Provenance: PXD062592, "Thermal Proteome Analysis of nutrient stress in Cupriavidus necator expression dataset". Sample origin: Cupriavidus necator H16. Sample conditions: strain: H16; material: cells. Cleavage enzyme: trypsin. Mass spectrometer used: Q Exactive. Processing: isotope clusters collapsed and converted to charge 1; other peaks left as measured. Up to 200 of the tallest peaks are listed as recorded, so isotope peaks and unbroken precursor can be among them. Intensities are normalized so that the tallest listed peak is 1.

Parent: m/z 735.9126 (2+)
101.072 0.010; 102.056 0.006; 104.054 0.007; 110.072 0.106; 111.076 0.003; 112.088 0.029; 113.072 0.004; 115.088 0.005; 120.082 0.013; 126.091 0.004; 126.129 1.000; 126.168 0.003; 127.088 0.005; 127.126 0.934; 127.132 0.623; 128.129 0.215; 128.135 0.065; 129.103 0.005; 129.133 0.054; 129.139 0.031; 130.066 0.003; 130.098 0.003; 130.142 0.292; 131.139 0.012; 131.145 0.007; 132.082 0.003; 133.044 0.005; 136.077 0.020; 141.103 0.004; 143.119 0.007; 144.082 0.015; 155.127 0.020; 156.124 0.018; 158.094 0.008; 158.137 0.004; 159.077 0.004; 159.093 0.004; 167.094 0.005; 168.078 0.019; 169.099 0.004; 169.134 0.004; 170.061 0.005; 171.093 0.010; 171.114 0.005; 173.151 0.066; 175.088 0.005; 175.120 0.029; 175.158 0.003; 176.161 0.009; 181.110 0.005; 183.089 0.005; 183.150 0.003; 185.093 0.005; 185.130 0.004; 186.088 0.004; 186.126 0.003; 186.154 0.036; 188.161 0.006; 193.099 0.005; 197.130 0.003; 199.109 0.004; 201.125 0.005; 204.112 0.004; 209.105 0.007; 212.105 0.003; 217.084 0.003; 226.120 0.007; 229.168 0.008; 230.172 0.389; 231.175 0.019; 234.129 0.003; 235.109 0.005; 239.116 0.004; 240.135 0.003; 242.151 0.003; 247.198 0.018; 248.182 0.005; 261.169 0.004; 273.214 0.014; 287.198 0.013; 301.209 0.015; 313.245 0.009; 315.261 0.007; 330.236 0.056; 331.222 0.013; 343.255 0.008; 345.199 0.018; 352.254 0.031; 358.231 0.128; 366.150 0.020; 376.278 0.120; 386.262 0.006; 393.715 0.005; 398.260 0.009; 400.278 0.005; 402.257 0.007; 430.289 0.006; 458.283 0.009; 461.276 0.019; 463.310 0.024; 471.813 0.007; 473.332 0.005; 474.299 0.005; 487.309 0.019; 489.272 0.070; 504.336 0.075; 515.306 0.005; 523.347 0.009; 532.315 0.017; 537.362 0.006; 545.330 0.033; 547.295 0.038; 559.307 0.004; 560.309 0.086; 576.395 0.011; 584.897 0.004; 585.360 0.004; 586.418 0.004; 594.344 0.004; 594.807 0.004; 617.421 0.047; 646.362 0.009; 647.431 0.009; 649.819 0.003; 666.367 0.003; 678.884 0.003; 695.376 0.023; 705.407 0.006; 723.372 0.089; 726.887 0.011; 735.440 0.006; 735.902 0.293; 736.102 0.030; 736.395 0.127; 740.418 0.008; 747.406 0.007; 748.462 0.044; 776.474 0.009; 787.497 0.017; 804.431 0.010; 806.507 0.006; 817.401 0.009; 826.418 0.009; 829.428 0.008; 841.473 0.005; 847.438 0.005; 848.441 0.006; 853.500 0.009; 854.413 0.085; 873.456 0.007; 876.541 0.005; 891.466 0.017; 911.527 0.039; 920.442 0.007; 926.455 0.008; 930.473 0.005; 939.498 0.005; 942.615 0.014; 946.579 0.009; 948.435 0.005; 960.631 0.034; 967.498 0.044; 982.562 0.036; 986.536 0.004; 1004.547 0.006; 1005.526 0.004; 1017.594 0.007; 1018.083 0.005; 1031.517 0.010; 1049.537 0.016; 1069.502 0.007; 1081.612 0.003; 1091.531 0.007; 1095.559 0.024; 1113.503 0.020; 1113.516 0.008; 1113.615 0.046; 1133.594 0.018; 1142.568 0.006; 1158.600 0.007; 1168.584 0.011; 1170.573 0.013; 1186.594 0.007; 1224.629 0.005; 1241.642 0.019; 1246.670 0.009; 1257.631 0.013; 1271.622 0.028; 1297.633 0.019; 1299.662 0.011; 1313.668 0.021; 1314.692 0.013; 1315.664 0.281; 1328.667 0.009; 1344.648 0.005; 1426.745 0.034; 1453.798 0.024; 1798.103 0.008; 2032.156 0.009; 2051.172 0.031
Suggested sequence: [+229.1629]-QMAYMIQK[+229.1629]
Conf.: near certain, 99%
PTMs: a TMT 6/10/11-plex tag on the N-terminus and a TMT 6/10/11-plex tag on K8
Calculated mass: 1469.8140 Da
Mass error: -2.3 ppm
Matched intensity: 67%
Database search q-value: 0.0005
From protein: Small ribosomal subunit protein bS6 (rpsF, Q0K9E5)
Location: 46-53
Ions assigned:
376.278 → y1
504.336 → y2
617.421 → y3
748.462 → y4
911.527 → y5
982.562 → y6
1113.615 → y7
358.231 → b1
489.272 → b2
560.309 → b3
723.372 → b4
854.413 → b5
967.498 → b6
1095.559 → b7
487.309 → y2-NH3
330.236 → a1
461.276 → a2
532.315 → a3
695.376 → a4
826.418 → a5
939.498 → a6
366.150 → int(MAY)
101.072 → imm(Q)
104.054 → imm(M)
136.077 → imm(Y)
230.172 → intact tag
126.129 → reporter
127.126 → reporter
127.132 → reporter
128.129 → reporter
128.135 → reporter
129.133 → reporter
129.139 → reporter
130.142 → reporter
131.139 → reporter
131.145 → reporter
231.175 → intact tag 13C